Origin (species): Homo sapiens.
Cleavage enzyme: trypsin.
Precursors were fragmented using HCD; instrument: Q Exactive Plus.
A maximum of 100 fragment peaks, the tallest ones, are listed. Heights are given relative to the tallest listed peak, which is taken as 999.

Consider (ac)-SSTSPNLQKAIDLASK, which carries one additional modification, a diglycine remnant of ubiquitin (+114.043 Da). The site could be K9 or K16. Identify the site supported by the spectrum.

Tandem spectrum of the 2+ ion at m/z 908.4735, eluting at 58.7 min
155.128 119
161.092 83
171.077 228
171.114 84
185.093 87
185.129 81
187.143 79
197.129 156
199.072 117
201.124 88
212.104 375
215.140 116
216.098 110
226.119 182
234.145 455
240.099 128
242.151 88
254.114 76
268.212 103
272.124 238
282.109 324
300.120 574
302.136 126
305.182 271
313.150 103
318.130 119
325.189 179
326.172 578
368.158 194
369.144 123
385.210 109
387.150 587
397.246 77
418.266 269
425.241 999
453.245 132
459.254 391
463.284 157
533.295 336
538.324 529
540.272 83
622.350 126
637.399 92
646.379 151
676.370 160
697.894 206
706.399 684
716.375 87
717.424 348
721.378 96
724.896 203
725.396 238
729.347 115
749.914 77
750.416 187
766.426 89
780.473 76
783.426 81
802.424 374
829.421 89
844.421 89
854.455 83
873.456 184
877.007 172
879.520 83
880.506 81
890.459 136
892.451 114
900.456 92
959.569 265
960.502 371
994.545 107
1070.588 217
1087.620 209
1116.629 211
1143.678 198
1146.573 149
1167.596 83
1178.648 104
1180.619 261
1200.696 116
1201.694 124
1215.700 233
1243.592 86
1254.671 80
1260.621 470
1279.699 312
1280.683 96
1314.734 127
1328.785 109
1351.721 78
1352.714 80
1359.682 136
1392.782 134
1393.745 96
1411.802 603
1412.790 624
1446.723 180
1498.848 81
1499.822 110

The signal assigned to y2 at 234.145, y5 at 533.295 and y7 at 717.424 is compatible with K9 and not with K16. The residue carrying it is K9: (ac)-SSTSPNLQK(gg)AIDLASK.

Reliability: 99%
Annotation: 234.145 (y2), 305.182 (y3), 418.266 (y4), 533.295 (y5), 646.379 (y6), 717.424 (y7), 959.569 (y8), 1087.620 (y9), 1200.696 (y10), 1314.734 (y11), 1411.802 (y12), 706.399 (y12^2), 1498.848 (y13), 749.914 (y13^2), 318.130 (b3), 729.347 (b7), 1070.588 (y9-NH3), 697.894 (y12-NH3^2), 199.072 (b2-H2O), 300.120 (b3-H2O), 387.150 (b4-H2O), 325.189 (internal-PNL), 453.245 (internal-PNLQ), 766.426 (internal-PNLQK(gg)A), 1201.694 (y10 M+1)